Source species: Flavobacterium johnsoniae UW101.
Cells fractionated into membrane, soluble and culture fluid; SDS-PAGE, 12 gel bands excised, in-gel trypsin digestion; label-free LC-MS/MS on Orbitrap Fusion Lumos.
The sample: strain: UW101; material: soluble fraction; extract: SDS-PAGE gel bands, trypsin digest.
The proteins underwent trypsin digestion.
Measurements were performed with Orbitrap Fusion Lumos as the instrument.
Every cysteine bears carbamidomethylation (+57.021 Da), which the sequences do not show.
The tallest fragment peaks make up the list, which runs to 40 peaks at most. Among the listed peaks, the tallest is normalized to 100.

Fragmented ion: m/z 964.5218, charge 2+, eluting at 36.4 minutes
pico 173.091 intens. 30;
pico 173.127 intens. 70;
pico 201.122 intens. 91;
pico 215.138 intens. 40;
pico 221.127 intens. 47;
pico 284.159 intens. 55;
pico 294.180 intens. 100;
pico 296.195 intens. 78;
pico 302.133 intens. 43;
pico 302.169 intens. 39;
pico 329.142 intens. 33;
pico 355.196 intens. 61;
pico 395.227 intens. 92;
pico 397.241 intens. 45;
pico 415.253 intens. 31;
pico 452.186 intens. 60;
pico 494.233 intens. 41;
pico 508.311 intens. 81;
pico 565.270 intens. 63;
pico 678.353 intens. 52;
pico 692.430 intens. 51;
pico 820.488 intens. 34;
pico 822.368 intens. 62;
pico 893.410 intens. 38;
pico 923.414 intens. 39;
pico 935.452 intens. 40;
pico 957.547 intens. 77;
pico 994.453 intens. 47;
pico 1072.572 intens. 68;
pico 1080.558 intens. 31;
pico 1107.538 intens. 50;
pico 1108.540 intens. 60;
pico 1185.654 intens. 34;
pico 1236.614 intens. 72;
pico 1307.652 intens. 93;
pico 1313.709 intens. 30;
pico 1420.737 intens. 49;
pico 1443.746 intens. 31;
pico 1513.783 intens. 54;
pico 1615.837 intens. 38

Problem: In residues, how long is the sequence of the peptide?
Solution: 17 residues.

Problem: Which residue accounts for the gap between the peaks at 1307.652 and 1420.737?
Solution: The spacing comes out at 113.085. That corresponds to leucine or isoleucine (L/I), residue mass 113.084.

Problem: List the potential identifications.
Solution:
1. ISITAEQIDHQAILTFK	0.99

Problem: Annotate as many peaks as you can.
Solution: 294.180 y2; 395.227 y3; 508.311 y4; 692.430 y6; 820.488 y7; 957.547 y8; 1072.572 y9; 1185.654 y10; 1313.709 y11; 1513.783 y13; 201.122 b2; 415.253 b4; 1236.614 b11; 1307.652 b12; 1420.737 b13; 296.195 b3-H2O; 397.241 b4-H2O; 173.127 a2; 173.091 internal-TA; 215.138 internal-IT; 284.159 internal-SIT-H2O; 302.133 internal-TAE; 302.169 internal-SIT; 329.142 internal-AEQ; 452.186 internal-DHQA; 494.233 internal-QIDH

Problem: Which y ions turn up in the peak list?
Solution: y2, y3, y4, y6, y7, y8, y9, y10, y11 and y13.

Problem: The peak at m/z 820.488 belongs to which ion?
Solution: Ion: y7. m/z: 820.488. Corresponds to the last 7 residues (QAILTFK), charge 1+.

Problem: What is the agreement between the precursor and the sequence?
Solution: Calc. m/z 964.5280, error -6.4 ppm.

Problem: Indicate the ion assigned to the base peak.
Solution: m/z 294.180 is due to y2, that is, the last 2 residues (FK), charge 1+.